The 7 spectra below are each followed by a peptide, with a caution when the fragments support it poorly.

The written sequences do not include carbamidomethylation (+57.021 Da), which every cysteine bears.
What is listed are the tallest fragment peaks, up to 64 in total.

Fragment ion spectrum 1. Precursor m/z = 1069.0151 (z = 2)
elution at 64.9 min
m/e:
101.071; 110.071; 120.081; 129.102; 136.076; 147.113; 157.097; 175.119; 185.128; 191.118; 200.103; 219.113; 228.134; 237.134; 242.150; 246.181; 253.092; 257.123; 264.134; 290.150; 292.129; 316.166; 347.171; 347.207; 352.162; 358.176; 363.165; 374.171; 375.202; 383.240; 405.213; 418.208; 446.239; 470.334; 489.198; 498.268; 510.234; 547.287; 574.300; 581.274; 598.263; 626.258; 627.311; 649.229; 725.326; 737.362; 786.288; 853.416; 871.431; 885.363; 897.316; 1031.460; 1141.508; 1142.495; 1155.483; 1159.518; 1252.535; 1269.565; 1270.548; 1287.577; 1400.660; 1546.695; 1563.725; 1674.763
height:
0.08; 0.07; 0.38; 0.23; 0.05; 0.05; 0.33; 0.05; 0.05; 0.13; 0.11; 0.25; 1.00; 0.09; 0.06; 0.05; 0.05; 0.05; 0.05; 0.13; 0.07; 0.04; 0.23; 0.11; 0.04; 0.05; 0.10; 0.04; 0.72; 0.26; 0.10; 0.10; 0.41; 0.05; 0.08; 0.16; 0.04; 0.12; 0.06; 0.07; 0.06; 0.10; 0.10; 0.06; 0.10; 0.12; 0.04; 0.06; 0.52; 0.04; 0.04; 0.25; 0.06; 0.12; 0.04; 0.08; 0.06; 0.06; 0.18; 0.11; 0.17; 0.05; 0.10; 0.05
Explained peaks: 147.11 y1 +K, 246.18 y2 +V, 383.24 y3 +H, 498.27 y4 +D, 627.31 y5 +E, 871.43 y7 +PF, 1031.46 y8 +C, 1159.52 y9 +Q, 1287.58 y10 +Q, 1400.66 y11 +L, 1563.73 y12 +Y, 157.10 b1 +[Carbamyl]-I, 228.13 b2 +A, 375.20 b3 +F, 446.24 b4 +A, 574.30 b5 +Q, 737.36 b6 +Y, 853.42 y7-18, 1141.51 y9-18, 1142.50 y9-17, 1269.57 y10-18, 1270.55 y10-17, 1546.70 y12-17, 1674.76 y13-17, 129.10 a1, 347.21 a3, 191.12 int AF-28, 200.10 int AQ, 219.11 int AF, 237.13 int HV, 242.15 int LQ, 253.09 int DH, 257.12 int QQ, 264.13 int QY-28, 290.15 int AFA, 292.13 int QY, 347.17 int FAQ, 352.16 int DHV, 363.17 int AQY, 374.17 int PFE, 405.21 int QYL, 418.21 int AFAQ, 489.20 int PFED, 510.23 int FAQY, 626.26 int PFEDH, 725.33 int PFEDHV, 101.07 imm. Q, 110.07 imm. H, 120.08 imm. F, 136.08 imm. Y
Possible identities:
* [Carbamyl]-IAFAQYLQQCPFEDHVK, 99%
Organism: Homo sapiens

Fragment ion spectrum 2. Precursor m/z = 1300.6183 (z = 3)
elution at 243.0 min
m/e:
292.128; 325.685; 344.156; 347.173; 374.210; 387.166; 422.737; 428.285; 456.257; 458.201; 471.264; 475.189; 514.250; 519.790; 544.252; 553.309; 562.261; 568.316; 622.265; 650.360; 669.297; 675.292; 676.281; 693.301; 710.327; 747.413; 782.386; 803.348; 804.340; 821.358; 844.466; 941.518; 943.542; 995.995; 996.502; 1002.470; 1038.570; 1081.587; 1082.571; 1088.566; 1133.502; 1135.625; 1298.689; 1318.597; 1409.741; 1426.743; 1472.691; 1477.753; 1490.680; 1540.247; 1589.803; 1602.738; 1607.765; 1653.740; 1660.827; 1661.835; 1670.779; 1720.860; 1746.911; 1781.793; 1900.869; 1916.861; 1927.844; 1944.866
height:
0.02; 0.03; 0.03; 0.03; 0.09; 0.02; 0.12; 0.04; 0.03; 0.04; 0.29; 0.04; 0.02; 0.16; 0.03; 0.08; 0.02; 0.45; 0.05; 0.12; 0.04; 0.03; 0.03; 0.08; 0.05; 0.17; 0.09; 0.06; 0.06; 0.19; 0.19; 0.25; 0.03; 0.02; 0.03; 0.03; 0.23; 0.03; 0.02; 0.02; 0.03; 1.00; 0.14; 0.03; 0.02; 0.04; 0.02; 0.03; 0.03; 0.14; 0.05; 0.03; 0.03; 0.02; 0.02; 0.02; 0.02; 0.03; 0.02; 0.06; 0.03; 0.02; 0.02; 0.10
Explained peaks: 456.26 y4, 553.31 y5 +P, 650.36 y6 +P, 325.69 y6^2+, 747.41 y7 +P, 374.21 y7^2+, 844.47 y8 +P, 422.74 y8^2+, 941.52 y9 +P, 471.26 y9^2+, 1038.57 y10 +P, 519.79 y10^2+, 1135.63 y11 +P, 568.32 y11^2+, 1298.69 y12 +Y, 1426.74 y13 +Q, 1589.80 y14 +Y, 1540.25 y29^2+, 622.27 b5, 693.30 b6 +A, 821.36 b7 +Q, 1602.74 b15, 675.29 b6-18, 676.28 b6-17, 803.35 b7-18, 804.34 b7-17, 292.13 int YQ, 344.16 int SQQ, 347.17 int QFA
Possible identities:
* MSQQFAQPPGATNMIGYMGQTAYQYPPPPPPPPPSR, 90%
Organism: Homo sapiens

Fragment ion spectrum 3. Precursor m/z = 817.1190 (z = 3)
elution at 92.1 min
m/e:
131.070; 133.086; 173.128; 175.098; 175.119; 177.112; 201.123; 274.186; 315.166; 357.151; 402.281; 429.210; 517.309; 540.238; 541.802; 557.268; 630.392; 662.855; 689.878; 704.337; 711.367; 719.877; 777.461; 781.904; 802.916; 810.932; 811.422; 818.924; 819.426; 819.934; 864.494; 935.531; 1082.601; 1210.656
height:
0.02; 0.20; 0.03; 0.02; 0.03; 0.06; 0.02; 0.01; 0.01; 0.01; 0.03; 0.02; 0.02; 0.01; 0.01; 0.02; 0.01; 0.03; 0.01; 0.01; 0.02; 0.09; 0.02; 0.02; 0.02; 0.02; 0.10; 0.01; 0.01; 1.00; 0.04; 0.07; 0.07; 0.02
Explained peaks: 175.12 y1 +R, 274.19 y2 +V, 402.28 y3 +K, 517.31 y4 +D, 630.39 y5 +I, 777.46 y6 +F, 864.49 y7 +S, 935.53 y8 +A, 1082.60 y9 +F, 541.80 y9^2+
Possible identities:
* [Carbamyl]-EREQIKALNNKFASFIDKVR, 90%

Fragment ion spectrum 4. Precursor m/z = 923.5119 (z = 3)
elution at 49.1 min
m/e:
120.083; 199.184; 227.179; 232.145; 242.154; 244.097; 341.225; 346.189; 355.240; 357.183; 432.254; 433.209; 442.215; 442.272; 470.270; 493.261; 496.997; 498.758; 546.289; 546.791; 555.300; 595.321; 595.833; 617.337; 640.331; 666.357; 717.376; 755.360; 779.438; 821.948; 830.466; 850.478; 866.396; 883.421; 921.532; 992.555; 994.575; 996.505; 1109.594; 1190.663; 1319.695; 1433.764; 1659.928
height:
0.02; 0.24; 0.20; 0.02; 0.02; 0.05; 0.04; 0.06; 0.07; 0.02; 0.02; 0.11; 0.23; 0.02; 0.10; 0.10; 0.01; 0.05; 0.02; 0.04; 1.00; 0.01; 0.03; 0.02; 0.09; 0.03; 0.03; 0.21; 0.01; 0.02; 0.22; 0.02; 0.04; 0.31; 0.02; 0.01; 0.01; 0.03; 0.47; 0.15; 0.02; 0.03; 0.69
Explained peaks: 432.25 y4, 595.32 y5 +Y, 666.36 y6 +A, 779.44 y7 +I, 850.48 y8 +A, 921.53 y9 +A, 992.56 y10 +A, 1190.66 y12 +PT, 595.83 y12^2+, 1319.70 y13 +E, 1433.76 y14 +N, 717.38 y14^2+, 1659.93 y16 +II, 830.47 y16^2+, 821.95 y16-17^2+, 242.15 int IAG, 341.23 int IIN, 355.24 int IAGL, 357.18 int INE, 470.27 int IINE
Possible identities:
* [Carbamyl]-AGTIAGLNVLRIINEPTAAAIAYGLDK, 90%
Organism: Homo sapiens

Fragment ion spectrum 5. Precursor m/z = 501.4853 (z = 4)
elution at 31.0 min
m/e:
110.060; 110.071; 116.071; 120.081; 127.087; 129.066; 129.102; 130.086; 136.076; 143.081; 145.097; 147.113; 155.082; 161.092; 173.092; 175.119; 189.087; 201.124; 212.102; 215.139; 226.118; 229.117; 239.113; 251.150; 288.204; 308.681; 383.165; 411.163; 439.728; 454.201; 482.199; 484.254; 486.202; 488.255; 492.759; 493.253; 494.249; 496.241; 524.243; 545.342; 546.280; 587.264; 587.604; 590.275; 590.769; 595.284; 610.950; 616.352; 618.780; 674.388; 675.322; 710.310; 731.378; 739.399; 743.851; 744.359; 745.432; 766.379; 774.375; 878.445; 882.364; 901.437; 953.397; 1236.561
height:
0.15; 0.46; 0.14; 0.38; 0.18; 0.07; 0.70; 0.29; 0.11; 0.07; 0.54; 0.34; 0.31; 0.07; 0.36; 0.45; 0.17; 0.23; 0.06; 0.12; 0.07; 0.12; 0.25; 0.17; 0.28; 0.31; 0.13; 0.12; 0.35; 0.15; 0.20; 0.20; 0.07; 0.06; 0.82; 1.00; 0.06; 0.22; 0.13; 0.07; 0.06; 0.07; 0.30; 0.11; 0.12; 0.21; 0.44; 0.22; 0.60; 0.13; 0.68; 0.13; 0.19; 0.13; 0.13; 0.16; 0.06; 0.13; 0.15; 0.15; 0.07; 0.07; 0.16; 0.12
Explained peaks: 616.35 y5, 308.68 y5^2+, 731.38 y6 +D, 878.45 y7 +F, 439.73 y7^2+, 590.28 y10^2+ +GED, 1236.56 y11 +G, 618.78 y11^2+, 675.32 y12^2+ +L, 743.85 y13^2+ +H, 496.24 y13^3+, 587.26 y16^3+ +GDT, 610.95 y17^3+ +A, 173.09 b2 +AT, 155.08 b2-18, 226.12 b3-18, 145.10 a2, 411.16 int GDTH, 110.07 imm. H, 120.08 imm. F, 744.36 y13^2+ M+1
Possible identities:
* ATAGDTHLGGEDFDNRLVN[Deamidated], 60%
* ATAGDTHLGGEDFDN[Deamidated]RLVN, 30%

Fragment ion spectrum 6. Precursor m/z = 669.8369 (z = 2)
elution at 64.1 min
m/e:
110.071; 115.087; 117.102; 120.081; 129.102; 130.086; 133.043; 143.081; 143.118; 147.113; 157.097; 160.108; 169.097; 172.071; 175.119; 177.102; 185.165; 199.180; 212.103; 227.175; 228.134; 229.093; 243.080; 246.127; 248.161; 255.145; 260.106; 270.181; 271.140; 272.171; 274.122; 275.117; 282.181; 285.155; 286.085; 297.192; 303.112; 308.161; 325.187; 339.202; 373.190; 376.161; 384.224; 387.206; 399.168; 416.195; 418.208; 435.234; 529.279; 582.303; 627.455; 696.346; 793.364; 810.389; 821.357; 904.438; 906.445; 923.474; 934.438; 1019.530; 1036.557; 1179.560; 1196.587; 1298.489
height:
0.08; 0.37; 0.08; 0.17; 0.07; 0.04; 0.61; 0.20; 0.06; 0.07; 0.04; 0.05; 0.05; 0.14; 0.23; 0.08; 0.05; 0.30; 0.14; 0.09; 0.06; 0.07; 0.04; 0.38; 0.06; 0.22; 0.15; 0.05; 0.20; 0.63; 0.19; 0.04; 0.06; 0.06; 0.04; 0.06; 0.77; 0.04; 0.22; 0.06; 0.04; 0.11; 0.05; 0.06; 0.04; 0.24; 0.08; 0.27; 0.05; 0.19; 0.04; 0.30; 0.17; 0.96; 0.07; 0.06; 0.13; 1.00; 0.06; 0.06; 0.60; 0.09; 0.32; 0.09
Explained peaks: 175.12 y1 +R, 272.17 y2 +P, 435.23 y3 +Y, 582.30 y4 +F, 696.35 y5 +N, 810.39 y6 +N, 923.47 y7 +L, 1036.56 y8 +L, 1196.59 y9 +C, 143.08 b1 +[Carbamyl]-V, 303.11 b2 +C, 416.20 b3 +L, 529.28 b4 +L, 904.44 b7 +NNF, 255.15 y2-17, 418.21 y3-17, 793.36 y6-17, 906.45 y7-17, 1019.53 y8-17, 1179.56 y9-17, 115.09 a1, 275.12 a2, 199.18 int LL-28, 227.18 int LL, 228.13 int LN, 229.09 int NN, 246.13 int CL-28, 274.12 int CL, 376.16 int NNF, 387.21 int CLL, 120.08 imm. F, 133.04 imm. C(cam)
Possible identities:
* [Carbamyl]-VCLLNNFYPR, 99%

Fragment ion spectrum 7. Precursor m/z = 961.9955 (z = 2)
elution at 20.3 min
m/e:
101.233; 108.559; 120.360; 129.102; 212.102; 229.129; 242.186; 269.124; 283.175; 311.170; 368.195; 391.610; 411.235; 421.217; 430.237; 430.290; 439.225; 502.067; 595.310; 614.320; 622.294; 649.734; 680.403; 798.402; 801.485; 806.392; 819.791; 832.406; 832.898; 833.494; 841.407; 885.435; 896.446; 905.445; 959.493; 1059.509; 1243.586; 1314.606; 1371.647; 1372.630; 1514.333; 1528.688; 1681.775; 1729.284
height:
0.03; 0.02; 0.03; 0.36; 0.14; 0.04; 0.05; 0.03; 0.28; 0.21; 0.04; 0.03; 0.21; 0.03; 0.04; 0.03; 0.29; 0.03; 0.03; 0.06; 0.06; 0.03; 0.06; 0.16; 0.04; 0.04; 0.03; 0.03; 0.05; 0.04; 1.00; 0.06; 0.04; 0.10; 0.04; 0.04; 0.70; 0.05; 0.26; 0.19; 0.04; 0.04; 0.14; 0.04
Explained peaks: 430.24 y4, 614.32 y6 +PS, 798.40 y8 +PS, 885.44 y9 +S, 1059.51 y11 +SS, 1243.59 y13 +PS, 622.29 y13^2+, 1314.61 y14 +A, 1371.65 y15 +G, 1681.78 y19, 841.41 y19^2+, 905.45 y20^2+ +K, 242.19 b2 +LK, 680.40 b8, 229.13 y2-17, 832.41 y19-18^2+, 832.90 y19-17^2+, 896.45 y20-18^2+, 212.10 int PGG, 283.18 int KPG, 311.17 int PGGV, 439.23 int PGGVGA
Possible identities:
* LKPGGVGAPSSSSPSPSPSAR, 99%
Organism: Homo sapiens

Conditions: Taxon: Homo sapiens. Fragmentation was carried out by HCD.